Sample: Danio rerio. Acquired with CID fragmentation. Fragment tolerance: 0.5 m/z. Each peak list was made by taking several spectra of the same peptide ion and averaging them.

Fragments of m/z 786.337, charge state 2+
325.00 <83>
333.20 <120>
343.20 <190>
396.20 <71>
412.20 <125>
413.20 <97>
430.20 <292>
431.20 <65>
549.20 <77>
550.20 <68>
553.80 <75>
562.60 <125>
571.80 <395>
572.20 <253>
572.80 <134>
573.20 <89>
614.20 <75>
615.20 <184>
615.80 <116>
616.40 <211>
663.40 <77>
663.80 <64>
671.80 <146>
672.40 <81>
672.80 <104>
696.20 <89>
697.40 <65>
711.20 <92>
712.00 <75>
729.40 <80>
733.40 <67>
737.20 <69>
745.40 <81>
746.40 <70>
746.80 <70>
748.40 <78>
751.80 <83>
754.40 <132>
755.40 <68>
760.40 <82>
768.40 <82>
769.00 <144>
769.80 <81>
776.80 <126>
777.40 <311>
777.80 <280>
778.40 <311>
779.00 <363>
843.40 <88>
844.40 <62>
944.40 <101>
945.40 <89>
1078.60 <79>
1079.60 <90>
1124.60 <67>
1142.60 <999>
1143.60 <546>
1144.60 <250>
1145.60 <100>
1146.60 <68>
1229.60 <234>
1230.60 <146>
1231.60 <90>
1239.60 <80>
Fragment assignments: {"333.20": "y3", "343.20": "b3", "412.20": "b4-18", "430.20": "b4", "431.20": "b4 iso1", "549.20": "y5", "571.80": "y10^2+", "615.20": "y11^2+", "671.80": "y12^2+", "696.20": "y6", "729.40": "b7", "777.40": "prec-18^2+", "843.40": "y7", "944.40": "y8", "1124.60": "y10-18", "1142.60": "y10", "1143.60": "y10 iso1", "1229.60": "y11", "1230.60": "y11 iso1", "1239.60": "b11"}
Top candidate: NDLSPTTM(ox)M(ox)SEGTR
Match probability: 99%
PTMs: oxidation on M8 and oxidation on M9 | Molecular formula: C60H102N18O27S2 | Monoisotopic mass: 1570.6603 Da | Matched intensity: 47% | Backbone bonds with an ion: 8 of 13 | Order not shown by the fragments: N1-D2, P5-T6, S10-E11, G12-R14